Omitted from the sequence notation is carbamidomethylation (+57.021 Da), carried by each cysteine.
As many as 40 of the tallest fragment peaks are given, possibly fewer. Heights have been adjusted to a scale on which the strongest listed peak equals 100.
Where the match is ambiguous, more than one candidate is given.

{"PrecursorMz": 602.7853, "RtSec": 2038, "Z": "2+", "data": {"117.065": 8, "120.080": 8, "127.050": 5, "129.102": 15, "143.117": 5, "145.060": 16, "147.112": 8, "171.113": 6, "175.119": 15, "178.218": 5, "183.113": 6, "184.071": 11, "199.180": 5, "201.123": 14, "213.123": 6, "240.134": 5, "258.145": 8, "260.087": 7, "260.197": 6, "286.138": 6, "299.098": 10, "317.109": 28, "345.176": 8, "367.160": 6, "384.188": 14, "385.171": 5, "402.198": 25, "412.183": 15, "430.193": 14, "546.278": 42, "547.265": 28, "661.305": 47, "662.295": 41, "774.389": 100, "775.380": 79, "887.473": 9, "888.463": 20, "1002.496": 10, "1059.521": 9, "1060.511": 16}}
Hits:
  GSGDIIDGWQ(deam)R: 90%
Modified residues: deamidation on Q10
Elemental formula: C51H77N15O19
Precursor error: +3.3 ppm
Matched intensity: 49%
Cleavages seen: 6 of 10
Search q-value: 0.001
Assigned peaks: a2 = 117.065, b2-H2O = 127.050, b2 = 145.060, y1 = 175.119, b3-H2O = 184.071, int. SGD = 260.087, b4-H2O = 299.098, b4 = 317.109, a5 = 402.198, b5-H2O = 412.183, b5 = 430.193, y4 = 547.265, y5 = 662.295, y6 = 775.380, y7 = 888.463, y9 = 1060.511

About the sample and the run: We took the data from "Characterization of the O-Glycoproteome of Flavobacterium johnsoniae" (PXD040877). Sampled organism(s): Flavobacterium johnsoniae UW101. Digest: trypsin. Recorded on Orbitrap Fusion Lumos.